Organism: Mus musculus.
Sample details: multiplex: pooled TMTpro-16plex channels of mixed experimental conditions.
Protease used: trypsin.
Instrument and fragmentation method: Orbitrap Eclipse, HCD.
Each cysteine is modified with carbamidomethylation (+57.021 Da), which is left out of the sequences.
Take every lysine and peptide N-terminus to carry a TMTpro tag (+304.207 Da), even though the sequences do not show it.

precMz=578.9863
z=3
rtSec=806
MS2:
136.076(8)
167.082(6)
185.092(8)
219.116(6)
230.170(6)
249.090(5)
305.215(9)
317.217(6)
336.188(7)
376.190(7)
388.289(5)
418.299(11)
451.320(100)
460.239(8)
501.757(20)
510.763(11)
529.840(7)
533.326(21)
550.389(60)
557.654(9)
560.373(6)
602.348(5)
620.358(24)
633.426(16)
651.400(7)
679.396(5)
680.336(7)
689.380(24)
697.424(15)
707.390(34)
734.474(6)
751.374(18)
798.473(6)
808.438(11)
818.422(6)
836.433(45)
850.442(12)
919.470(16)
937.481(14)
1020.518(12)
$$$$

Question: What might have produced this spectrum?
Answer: LDSSETTM[Oxidation]VK, almost certain

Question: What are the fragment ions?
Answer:
- 451.32: y1
- 550.39: y2
- 836.43: b5
- 707.39: b4
- 620.36: b3
- 689.38: b4-H2O
- 533.33: b2
- 633.43: y3-CH4SO
- 919.47: b6-H2O
- 697.42: y3
- 937.48: b6
- 1020.52: b7-H2O
- 418.30: b1
- 808.44: a5
- 557.65: precursor-CH4SO³⁺
- 305.22: cleaved tag
- 734.47: y4-CH4SO
- 798.47: y4
- 818.42: b5-H2O
- 679.40: a4
- 249.09: internal-TM[Oxidation]
- 602.35: b3-H2O

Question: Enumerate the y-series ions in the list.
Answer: y1, y2, y3 and y4.

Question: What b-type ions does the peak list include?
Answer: b1, b2, b3, b4, b5 and b6.

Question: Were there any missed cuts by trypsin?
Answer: Zero missed sites.

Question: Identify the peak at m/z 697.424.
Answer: The identity of the m/z 697.424 peak is y3: the last 3 residues (MVK), charge 1+.